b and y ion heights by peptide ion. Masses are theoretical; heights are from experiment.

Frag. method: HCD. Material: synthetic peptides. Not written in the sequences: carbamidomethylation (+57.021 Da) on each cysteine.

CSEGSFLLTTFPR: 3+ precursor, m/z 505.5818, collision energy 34
m/z=847.50, I=2, ion=y7
m/z=781.32, I=6, ion=b7
m/z=734.42, I=38, ion=y6
m/z=668.23, I=10, ion=b6
m/z=621.34, I=100, ion=y5
m/z=521.17, I=4, ion=b5
m/z=520.29, I=51, ion=y4
m/z=434.13, I=4, ion=b4
m/z=419.24, I=27, ion=y3
m/z=377.11, I=2, ion=b3
m/z=272.17, I=19, ion=y2
m/z=248.07, I=5, ion=b2
m/z=210.12, I=2, ion=y3++
m/z=175.12, I=20, ion=y1

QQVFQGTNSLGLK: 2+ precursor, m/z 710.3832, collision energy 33
m/z=1163.64, I=42, ion=y11
m/z=1064.57, I=60, ion=y10
m/z=917.51, I=31, ion=y9
m/z=789.45, I=100, ion=y8
m/z=732.43, I=9, ion=y7
m/z=646.35, I=5, ion=y12++
m/z=631.38, I=10, ion=y6
m/z=517.33, I=13, ion=y5
m/z=503.26, I=7, ion=b4
m/z=430.30, I=15, ion=y4
m/z=356.19, I=15, ion=b3
m/z=317.22, I=36, ion=y3
m/z=260.20, I=11, ion=y2
m/z=257.12, I=36, ion=b2
m/z=147.11, I=36, ion=y1

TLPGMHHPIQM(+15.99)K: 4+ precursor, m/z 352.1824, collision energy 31
m/z=906.46, I=1, ion=y7
m/z=769.40, I=7, ion=y6
m/z=632.34, I=32, ion=y5
m/z=630.30, I=1, ion=b11++
m/z=596.29, I=11, ion=y10++
m/z=547.77, I=28, ion=y9++
m/z=535.29, I=10, ion=y4
m/z=519.25, I=5, ion=y8++
m/z=500.25, I=6, ion=b5
m/z=453.73, I=4, ion=y7++
m/z=436.22, I=1, ion=b8++
m/z=435.56, I=1, ion=y11+++
m/z=422.21, I=7, ion=y3
m/z=397.86, I=100, ion=y10+++
m/z=385.20, I=10, ion=y6++
m/z=316.68, I=46, ion=y5++
m/z=312.19, I=1, ion=b3
m/z=294.15, I=7, ion=y2
m/z=215.14, I=22, ion=b2
m/z=147.11, I=22, ion=y1

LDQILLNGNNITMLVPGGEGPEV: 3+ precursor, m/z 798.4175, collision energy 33
m/z=1309.71, I=4, ion=b12
m/z=1208.66, I=5, ion=b11
m/z=1095.58, I=11, ion=b10
m/z=867.49, I=3, ion=b8
m/z=840.41, I=12, ion=y9
m/z=810.47, I=4, ion=b7
m/z=741.34, I=100, ion=y8
m/z=696.43, I=11, ion=b6
m/z=644.29, I=4, ion=y7
m/z=587.27, I=5, ion=y6
m/z=583.34, I=23, ion=b5
m/z=530.25, I=3, ion=y5
m/z=470.26, I=31, ion=b4
m/z=401.20, I=17, ion=y4
m/z=357.18, I=50, ion=b3
m/z=344.18, I=22, ion=y3
m/z=247.13, I=3, ion=y2
m/z=229.12, I=15, ion=b2
m/z=118.09, I=4, ion=y1

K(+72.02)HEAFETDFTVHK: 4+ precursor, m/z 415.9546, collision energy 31
m/z=1030.45, I=1, ion=b8
m/z=976.47, I=2, ion=y8
m/z=915.42, I=2, ion=b7
m/z=847.43, I=11, ion=y7
m/z=814.37, I=15, ion=b6
m/z=746.38, I=32, ion=y6
m/z=685.33, I=44, ion=b5
m/z=631.36, I=34, ion=y5
m/z=597.79, I=3, ion=y10++
m/z=562.27, I=1, ion=y9++
m/z=538.26, I=90, ion=b4
m/z=515.73, I=2, ion=b8++
m/z=488.74, I=11, ion=y8++
m/z=484.29, I=60, ion=y4
m/z=467.22, I=72, ion=b3
m/z=424.22, I=23, ion=y7++
m/z=407.69, I=11, ion=b6++
m/z=383.24, I=23, ion=y3
m/z=375.19, I=4, ion=y9+++
m/z=373.70, I=17, ion=y6++
m/z=344.15, I=7, ion=b8+++
m/z=343.17, I=1, ion=b5++
m/z=338.18, I=100, ion=b2
m/z=316.18, I=25, ion=y5++
m/z=269.63, I=13, ion=b4++
m/z=242.65, I=2, ion=y4++
m/z=234.12, I=13, ion=b3++
m/z=192.12, I=9, ion=y3++
m/z=169.59, I=2, ion=b2++
m/z=147.11, I=65, ion=y1
m/z=142.59, I=1, ion=y2++

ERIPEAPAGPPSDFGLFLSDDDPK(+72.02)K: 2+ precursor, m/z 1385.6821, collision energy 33
m/z=1521.73, I=3, ion=b15
m/z=1317.64, I=16, ion=b13
m/z=1136.55, I=8, ion=y9
m/z=989.48, I=4, ion=y8
m/z=989.48, I=4, ion=y18++
m/z=921.48, I=12, ion=b9
m/z=876.39, I=11, ion=y7
m/z=864.46, I=6, ion=b8
m/z=789.36, I=7, ion=y6
m/z=696.37, I=12, ion=b6
m/z=674.34, I=11, ion=y5
m/z=625.33, I=10, ion=b5
m/z=559.31, I=11, ion=y4
m/z=444.28, I=100, ion=y3
m/z=399.24, I=5, ion=b3
m/z=347.23, I=15, ion=y2
m/z=286.15, I=8, ion=b2
m/z=147.11, I=5, ion=y1

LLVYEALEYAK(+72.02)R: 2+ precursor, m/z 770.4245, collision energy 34
m/z=1426.76, I=4, ion=y11
m/z=1313.67, I=41, ion=y10
m/z=1214.61, I=93, ion=y9
m/z=1051.54, I=59, ion=y8
m/z=931.51, I=4, ion=b8
m/z=922.50, I=64, ion=y7
m/z=851.46, I=41, ion=y6
m/z=738.38, I=47, ion=y5
m/z=618.35, I=3, ion=b5
m/z=609.34, I=39, ion=y4
m/z=446.27, I=14, ion=y3
m/z=375.24, I=12, ion=y2
m/z=326.24, I=17, ion=b3
m/z=227.18, I=100, ion=b2
m/z=175.12, I=40, ion=y1

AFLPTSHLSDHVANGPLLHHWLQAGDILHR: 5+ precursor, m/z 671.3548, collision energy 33
m/z=1345.71, I=12, ion=y11
m/z=1243.64, I=7, ion=y22++
m/z=1208.65, I=23, ion=y10
m/z=1074.08, I=7, ion=y19++
m/z=1024.55, I=41, ion=y18++
m/z=1022.57, I=23, ion=y9
m/z=1007.86, I=6, ion=y27+++
m/z=989.03, I=30, ion=y17++
m/z=975.51, I=10, ion=y26+++
m/z=941.82, I=16, ion=y25+++
m/z=932.01, I=17, ion=y16++
m/z=912.81, I=6, ion=y24+++
m/z=909.49, I=24, ion=y8
m/z=903.50, I=13, ion=y15++
m/z=867.47, I=10, ion=b8
m/z=829.43, I=10, ion=y22+++
m/z=798.43, I=5, ion=y13++
m/z=781.43, I=30, ion=y7
m/z=741.89, I=7, ion=y12++
m/z=710.39, I=36, ion=y6
m/z=673.36, I=17, ion=y11++
m/z=659.69, I=5, ion=y17+++
m/z=653.37, I=10, ion=y5
m/z=602.67, I=4, ion=y15+++
m/z=538.35, I=20, ion=y4
m/z=425.26, I=34, ion=y3
m/z=391.22, I=7, ion=y7++
m/z=355.70, I=4, ion=y6++
m/z=332.20, I=11, ion=b3
m/z=312.18, I=20, ion=y2
m/z=219.11, I=100, ion=b2
m/z=175.12, I=25, ion=y1

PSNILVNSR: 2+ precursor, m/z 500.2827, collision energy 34
m/z=902.51, I=6, ion=y8
m/z=815.47, I=2, ion=y7
m/z=738.41, I=100, ion=b7
m/z=701.43, I=2, ion=y6
m/z=588.35, I=3, ion=y5
m/z=475.26, I=2, ion=y4
m/z=412.22, I=1, ion=b4
m/z=299.14, I=2, ion=b3
m/z=262.15, I=1, ion=y2
m/z=185.09, I=1, ion=b2
m/z=175.12, I=16, ion=y1

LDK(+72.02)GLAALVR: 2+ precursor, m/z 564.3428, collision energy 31
m/z=1014.59, I=21, ion=y9
m/z=953.57, I=1, ion=b9
m/z=899.57, I=31, ion=y8
m/z=854.50, I=1, ion=b8
m/z=741.41, I=1, ion=b7
m/z=699.45, I=100, ion=y7
m/z=642.43, I=25, ion=y6
m/z=599.34, I=4, ion=b5
m/z=529.35, I=56, ion=y5
m/z=507.80, I=6, ion=y9++
m/z=486.26, I=11, ion=b4
m/z=477.29, I=1, ion=b9++
m/z=458.31, I=23, ion=y4
m/z=450.29, I=27, ion=y8++
m/z=429.23, I=19, ion=b3
m/z=427.75, I=1, ion=b8++
m/z=387.27, I=9, ion=y3
m/z=274.19, I=11, ion=y2
m/z=229.12, I=22, ion=b2
m/z=175.12, I=22, ion=y1